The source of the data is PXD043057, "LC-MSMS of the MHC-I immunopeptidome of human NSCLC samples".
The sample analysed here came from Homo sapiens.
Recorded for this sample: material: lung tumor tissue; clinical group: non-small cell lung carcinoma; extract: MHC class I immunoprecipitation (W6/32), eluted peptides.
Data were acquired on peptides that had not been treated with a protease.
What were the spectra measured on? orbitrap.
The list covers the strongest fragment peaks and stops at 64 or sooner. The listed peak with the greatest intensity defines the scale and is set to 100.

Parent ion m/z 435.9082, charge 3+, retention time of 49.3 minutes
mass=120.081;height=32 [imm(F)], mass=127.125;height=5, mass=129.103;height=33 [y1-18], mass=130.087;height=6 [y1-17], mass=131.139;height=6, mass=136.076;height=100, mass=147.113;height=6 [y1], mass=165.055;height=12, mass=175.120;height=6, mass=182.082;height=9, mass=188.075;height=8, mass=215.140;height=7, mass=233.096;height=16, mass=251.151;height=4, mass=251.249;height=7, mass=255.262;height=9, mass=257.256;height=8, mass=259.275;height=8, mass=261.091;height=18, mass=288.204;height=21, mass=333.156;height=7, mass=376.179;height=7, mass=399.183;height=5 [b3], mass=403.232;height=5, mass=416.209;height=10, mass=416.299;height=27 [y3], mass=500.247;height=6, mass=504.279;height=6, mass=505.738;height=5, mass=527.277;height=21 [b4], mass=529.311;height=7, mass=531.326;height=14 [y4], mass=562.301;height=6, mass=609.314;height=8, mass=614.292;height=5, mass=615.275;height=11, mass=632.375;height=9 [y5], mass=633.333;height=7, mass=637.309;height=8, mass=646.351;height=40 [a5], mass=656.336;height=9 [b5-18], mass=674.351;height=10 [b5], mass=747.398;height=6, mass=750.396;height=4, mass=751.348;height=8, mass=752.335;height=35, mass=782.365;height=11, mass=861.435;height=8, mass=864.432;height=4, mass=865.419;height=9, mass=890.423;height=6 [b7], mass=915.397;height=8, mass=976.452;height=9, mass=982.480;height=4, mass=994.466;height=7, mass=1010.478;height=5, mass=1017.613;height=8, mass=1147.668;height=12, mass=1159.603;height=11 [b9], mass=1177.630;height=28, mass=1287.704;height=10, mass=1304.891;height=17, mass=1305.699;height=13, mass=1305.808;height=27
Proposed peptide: (-17.03)-QMRKFTDIRK - almost certain
PTMs: cyclisation to pyroglutamate on the N-terminus
Explained intensity: 28%
Cleavages seen: 6 of 9
From protein: Protein IWS1 homolog (IWS1, Q96ST2)
Species: Homo sapiens